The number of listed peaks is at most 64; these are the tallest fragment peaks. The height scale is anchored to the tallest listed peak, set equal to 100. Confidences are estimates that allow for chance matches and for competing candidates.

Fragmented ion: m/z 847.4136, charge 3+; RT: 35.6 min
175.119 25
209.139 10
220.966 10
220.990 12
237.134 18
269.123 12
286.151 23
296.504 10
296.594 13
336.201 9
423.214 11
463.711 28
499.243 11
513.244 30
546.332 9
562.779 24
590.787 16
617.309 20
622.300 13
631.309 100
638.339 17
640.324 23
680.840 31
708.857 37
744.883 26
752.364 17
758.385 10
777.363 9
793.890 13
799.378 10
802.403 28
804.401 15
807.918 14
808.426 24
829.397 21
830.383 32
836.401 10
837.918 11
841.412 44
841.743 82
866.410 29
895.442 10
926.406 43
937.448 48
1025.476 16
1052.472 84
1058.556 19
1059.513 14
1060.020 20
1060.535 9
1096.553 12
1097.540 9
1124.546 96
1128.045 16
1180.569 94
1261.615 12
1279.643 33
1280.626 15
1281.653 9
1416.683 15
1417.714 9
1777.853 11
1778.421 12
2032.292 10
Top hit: ERHPGSFDVVHVKDANGNSFATR - 0.99
Modifications: none
Monoisotopic mass: 2539.2316 Da
Matched intensity: 82%
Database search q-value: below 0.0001
Interpreted peaks: {"175.12": "y(1) +R", "752.36": "y(7)", "866.41": "y(8) +N", "937.45": "y(9) +A", "1052.47": "y(10) +D", "1180.57": "y(11) +K", "590.79": "y(11)(2+)", "1279.64": "y(12) +V", "640.32": "y(12)(2+)", "1416.68": "y(13) +H", "708.86": "y(13)(2+)", "758.39": "y(14)(2+) +V", "807.92": "y(15)(2+) +V", "1059.51": "y(20)(2+)", "1128.05": "y(21)(2+) +H", "804.40": "y(22)(3+) +R", "286.15": "b(2) +ER", "423.21": "b(3) +H", "926.41": "b(8)", "463.71": "b(8)(2+)", "1025.48": "b(9) +V", "513.24": "b(9)(2+)", "1124.55": "b(10) +V", "562.78": "b(10)(2+)", "1261.62": "b(11) +H", "631.31": "b(11)(2+)", "680.84": "b(12)(2+) +V", "744.88": "b(13)(2+) +K", "802.40": "b(14)(2+) +D", "837.92": "b(15)(2+) +A", "1097.54": "b(20)(2+)", "269.12": "b(2)-NH3", "622.30": "b(11)-H2O(2+)", "793.89": "b(14)-NH3(2+)", "829.40": "b(15)-NH3(2+)", "1096.55": "a(10)", "841.41": "parent-H2O(3+)", "841.74": "parent-NH3(3+)", "209.14": "int(VH-CO)", "237.13": "int(VH)", "336.20": "int(VVH)", "808.43": "y(15)(2+) M+1", "1060.02": "y(20)(2+) M+1"}

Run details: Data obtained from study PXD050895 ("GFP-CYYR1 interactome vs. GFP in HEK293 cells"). Species sampled: Homo sapiens. The protein sample was treated with trypsin for digestion. The instrument was Q Exactive HF-X, and the fragmentation method was HCD.